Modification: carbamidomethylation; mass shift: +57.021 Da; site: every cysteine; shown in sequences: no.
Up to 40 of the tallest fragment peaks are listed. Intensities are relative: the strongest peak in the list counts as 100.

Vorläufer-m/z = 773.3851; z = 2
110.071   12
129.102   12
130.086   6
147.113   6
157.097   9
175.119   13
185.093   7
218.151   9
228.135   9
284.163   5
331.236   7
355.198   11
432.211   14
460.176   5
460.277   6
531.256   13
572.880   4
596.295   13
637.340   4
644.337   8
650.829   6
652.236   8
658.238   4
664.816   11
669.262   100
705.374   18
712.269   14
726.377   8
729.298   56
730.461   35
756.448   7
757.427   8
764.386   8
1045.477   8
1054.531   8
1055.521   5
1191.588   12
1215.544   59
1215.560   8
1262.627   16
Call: SPVAHNVDHEEIAK, high
Modified residues: none
Matched intensity: 42%
Backbone bonds with an ion: 10 of 13
Measured neutral mass: 1544.756 Da
Ions assigned:
110.071,immonium H
129.102,y1-H2O
130.086,y1-NH3
147.113,y1
157.097,a2
185.093,b2
218.151,y2
284.163,b3
331.236,y3
355.198,b4
460.277,y4
596.295,y10^2+
664.816,b12^2+
705.374,b7
726.377,y6
764.386,parent-H2O^2+
1054.531,y9
1191.588,y10
1215.544,b11
1262.627,y11

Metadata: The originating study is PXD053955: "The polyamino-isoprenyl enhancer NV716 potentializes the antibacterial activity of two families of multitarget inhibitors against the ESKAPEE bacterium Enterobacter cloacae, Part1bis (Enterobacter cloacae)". Species of origin: Enterobacter cloacae. The sample: strain: ATCC 23355; material: cell lysate; extract: streptavidin enrichment of click-labelled proteins. Protein digestion was performed with trypsin. The experiment used Q Exactive Plus as its mass spectrometer. Peaks come from MaxQuant's processed lists, in which most multiply charged fragments are given as 1+.